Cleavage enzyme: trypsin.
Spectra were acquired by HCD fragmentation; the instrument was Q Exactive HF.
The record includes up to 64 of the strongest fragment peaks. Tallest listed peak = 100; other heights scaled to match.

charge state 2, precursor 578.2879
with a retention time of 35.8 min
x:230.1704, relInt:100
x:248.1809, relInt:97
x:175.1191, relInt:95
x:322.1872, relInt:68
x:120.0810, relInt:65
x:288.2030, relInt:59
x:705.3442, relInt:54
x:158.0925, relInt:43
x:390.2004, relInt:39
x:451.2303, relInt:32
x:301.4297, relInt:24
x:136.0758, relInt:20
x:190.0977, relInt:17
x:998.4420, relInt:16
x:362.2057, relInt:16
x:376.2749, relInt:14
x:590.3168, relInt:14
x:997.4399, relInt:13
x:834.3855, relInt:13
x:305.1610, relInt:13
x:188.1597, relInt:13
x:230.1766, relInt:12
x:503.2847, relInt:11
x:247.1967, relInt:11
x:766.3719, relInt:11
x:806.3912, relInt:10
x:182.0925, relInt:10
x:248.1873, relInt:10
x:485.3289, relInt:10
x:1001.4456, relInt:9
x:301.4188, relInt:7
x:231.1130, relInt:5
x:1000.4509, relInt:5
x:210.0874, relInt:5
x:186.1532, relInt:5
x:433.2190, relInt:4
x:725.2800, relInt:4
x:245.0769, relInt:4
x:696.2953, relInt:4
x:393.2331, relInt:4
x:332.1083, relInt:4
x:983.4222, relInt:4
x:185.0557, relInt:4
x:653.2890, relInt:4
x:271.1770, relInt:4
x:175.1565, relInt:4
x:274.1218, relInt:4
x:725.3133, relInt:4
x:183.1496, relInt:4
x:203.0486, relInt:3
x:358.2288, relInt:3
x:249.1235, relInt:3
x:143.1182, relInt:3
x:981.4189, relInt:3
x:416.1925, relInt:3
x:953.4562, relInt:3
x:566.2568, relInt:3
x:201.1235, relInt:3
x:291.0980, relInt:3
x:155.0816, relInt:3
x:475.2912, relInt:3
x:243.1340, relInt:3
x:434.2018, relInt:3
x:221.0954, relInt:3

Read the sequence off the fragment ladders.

The precursor, m/z 578.2879 with charge state 2+, has neutral mass 1154.561 Da.

From a start of water plus a proton (19.018), the y ions read from the C-terminal end:
y1 175.1191: +156.1013 = R
y2 322.1872: +147.0681 = F
y3 451.2303: +129.0431 = E
y4 566.2568: +115.0265 = D
y5 653.2890: +87.0322 = S
y6 766.3719: +113.0829 = L/I
How far from the last y ion to MH+? 389.20 = C(+57.02) with the terminal +229.16

With a proton (1.007) as the starting point, the b ladder from the N-terminus reads:
b1 390.2004: +389.1931 = C(+57.02) with the terminal +229.16
b2 503.2847: +113.0843 = L/I
b3 590.3168: +87.0321 = S
b4 705.3442: +115.0274 = D
b5 834.3855: +129.0413 = E
Gap from the last b ion to MH+ - H2O: 303.17 = a gap (could be F + R, in either order)

[TMT6plex]-C[Carbamidomethyl]LSDEFR matches; calculated mass 1154.559 Da. The ladders do not distinguish L from I.

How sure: 99%
Peak assignments: 175.1191 y1; 322.1872 y2; 451.2303 y3; 566.2568 y4; 653.2890 y5; 766.3719 y6; 390.2004 b1; 503.2847 b2; 590.3168 b3; 705.3442 b4; 834.3855 b5; 158.0925 y1-NH3; 305.1610 y2-NH3; 433.2190 y3-H2O; 434.2018 y3-NH3; 362.2057 a1; 475.2912 a2; 806.3912 a5; 201.1235 internal LS; 245.0769 internal DE; 332.1083 internal SDE; 120.0810 imm. F; 230.1704 cleaved tag